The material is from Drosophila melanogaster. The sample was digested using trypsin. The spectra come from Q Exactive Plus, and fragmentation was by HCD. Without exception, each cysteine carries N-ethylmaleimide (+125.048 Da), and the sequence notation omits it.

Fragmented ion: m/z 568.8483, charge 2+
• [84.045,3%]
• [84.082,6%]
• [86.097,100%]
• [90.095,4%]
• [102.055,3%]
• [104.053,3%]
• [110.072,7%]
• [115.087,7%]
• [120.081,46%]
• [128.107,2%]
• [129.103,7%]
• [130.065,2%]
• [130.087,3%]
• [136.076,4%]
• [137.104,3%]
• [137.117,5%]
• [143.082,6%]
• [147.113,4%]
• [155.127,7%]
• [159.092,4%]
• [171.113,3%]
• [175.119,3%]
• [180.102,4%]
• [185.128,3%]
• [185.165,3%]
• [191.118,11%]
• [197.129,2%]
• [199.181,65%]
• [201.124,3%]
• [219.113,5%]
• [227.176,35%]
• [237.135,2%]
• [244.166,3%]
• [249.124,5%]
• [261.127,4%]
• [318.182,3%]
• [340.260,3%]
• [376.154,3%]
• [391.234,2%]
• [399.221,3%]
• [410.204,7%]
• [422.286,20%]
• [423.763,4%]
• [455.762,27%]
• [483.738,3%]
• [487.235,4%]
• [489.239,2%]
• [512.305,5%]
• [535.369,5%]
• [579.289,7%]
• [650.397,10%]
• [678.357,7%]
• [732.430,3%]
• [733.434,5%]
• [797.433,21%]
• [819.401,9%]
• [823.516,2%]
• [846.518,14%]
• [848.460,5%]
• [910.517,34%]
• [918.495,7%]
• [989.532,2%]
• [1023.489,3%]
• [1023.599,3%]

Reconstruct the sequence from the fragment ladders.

Given a precursor m/z of 568.8483 and a charge of 2+, the neutral mass equals 1135.682 Da.

y series from the C-terminal end, starting value H2O + H+ (19.018):
y1 155.127: +136.109 = K(+8.01)
y(n) 422.286: +267.159 = a gap that this step does not resolve
y(n) 535.369: +113.083 = L/I
y(n) 650.397: +115.028 = D
y(n) 797.433: +147.036 = M(+15.99)
y(n) 910.517: +113.084 = L/I
y(n) 1023.599: +113.082 = L/I
Whole peptide (MH+) minus the last y ion: 113.09 = L/I

Take a proton (1.007) as the start and read the b series from the N-terminus:
b2 227.176: +226.169 = a mass that would fit L/I + L/I
b3 340.260: +113.084 = L/I

That gives LLLM[Oxidation]DL(267.159 Da)K[Label:13C(6)15N(2)]; these steps do not settle the rest. Each L may be isoleucine.

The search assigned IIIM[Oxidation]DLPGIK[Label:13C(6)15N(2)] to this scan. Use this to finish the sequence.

- PGI: calculated 267.158, observed 267.159
The whole peptide comes to 1135.677 Da, against 1135.682 measured.

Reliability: 99%
Fragment annotation: y1 at 155.127, y4 at 422.286, y5 at 535.369, y6 at 650.397, y7 at 797.433, y7(2+) at 399.221, y8 at 910.517, y8(2+) at 455.762, y9 at 1023.599, y9(2+) at 512.305, b2 at 227.176, b3 at 340.260, y1-18 at 137.117, y7-64 at 733.434, y8-64 at 846.518, y8-64(2+) at 423.763, a2 at 199.181, internal GI at 171.113, internal IM[Oxidation] at 261.127, internal IM[Oxidation]D at 376.154, internal IIM[Oxidation]D at 489.239, Imm-L/I at 86.097, Imm-M at 104.053